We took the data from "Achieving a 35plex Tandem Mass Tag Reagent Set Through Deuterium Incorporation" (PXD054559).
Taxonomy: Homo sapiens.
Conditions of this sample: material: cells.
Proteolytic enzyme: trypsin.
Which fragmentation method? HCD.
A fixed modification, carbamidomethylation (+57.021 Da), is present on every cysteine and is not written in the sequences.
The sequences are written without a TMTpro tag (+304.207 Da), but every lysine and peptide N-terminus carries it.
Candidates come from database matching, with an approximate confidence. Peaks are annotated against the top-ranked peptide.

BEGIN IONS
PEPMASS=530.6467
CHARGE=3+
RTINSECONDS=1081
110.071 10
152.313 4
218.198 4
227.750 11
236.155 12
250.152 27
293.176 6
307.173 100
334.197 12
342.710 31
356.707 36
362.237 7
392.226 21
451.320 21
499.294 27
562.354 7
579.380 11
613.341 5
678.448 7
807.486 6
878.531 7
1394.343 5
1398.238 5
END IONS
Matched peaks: y1 (451.320); y2 (579.380); y3 (678.448); y4 (807.486); y5 (878.531); b1 (362.237); b2 (499.294); b2 2+ (250.152); b3 (613.341); b3 2+ (307.173); b4 2+ (356.707); b5 2+ (392.226); y2-NH3 (562.354); imm. H (110.071)
First choice: GHNVAEVQK (confidence 99%)
Modifications: only the fixed ones | Elemental formula: C57[13C]14H118N16[15N]4O20 | Calculated monoisotopic mass: 1588.9182 Da | Mass error: +0.0 ppm | Cleavages seen: 8 of 8 | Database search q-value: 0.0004 | Protein match: Slit homolog 2 protein (SLIT2, O94813) | Residues: 244-252 | Order not fixed by the main ion series: none